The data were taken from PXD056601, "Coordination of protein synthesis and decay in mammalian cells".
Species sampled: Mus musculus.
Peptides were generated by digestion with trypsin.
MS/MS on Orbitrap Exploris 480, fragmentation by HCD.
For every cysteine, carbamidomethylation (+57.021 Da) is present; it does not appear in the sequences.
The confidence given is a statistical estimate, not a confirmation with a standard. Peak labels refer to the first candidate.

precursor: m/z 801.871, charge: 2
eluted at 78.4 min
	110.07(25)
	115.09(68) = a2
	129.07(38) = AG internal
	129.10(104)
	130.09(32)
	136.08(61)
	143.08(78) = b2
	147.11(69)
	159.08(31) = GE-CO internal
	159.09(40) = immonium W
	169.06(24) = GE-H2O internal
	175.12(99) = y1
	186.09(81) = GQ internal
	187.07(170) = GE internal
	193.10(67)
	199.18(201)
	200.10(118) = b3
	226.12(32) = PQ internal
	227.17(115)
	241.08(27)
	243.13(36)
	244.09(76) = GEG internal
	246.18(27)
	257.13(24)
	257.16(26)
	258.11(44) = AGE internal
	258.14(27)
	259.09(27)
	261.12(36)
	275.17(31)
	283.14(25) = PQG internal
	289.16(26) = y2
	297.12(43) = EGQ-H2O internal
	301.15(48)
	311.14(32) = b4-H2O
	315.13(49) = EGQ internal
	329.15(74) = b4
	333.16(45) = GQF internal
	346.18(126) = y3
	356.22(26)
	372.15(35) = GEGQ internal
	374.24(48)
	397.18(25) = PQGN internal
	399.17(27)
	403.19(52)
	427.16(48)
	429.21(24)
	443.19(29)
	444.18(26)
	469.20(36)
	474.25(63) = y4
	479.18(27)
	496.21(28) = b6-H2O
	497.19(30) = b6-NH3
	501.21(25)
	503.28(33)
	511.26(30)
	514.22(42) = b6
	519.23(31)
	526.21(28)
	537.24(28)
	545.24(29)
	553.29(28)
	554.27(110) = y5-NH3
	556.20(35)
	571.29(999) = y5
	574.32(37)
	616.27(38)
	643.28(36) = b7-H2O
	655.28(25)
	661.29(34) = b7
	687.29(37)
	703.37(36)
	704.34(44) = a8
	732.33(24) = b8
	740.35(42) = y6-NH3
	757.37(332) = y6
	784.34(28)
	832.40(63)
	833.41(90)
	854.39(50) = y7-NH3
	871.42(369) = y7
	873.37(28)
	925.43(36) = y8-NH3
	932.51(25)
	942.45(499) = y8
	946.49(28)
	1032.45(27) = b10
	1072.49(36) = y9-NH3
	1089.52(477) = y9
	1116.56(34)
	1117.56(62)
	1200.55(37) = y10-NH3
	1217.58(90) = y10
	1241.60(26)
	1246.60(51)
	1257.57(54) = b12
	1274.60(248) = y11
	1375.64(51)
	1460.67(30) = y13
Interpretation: AAGEGQFANWPQGNR
ID confidence: 0.99
Elemental formula: C69H99N23O22
Explained intensity: 69%
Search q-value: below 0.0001
Protein match: Putative gag-pol protein (gag-pol, A0A346I7J8)
Observed mass: 1601.727 Da
Another precursor seems to contribute: LLEEGNIEEAEVQK (2+, m/z 800.91): y1 = 147.11; b2 = 227.17; y2 = 275.17; b3 = 356.22; y3 = 374.24; y4 = 503.28; y5 = 574.32; y7 = 832.40; y10 = 1116.56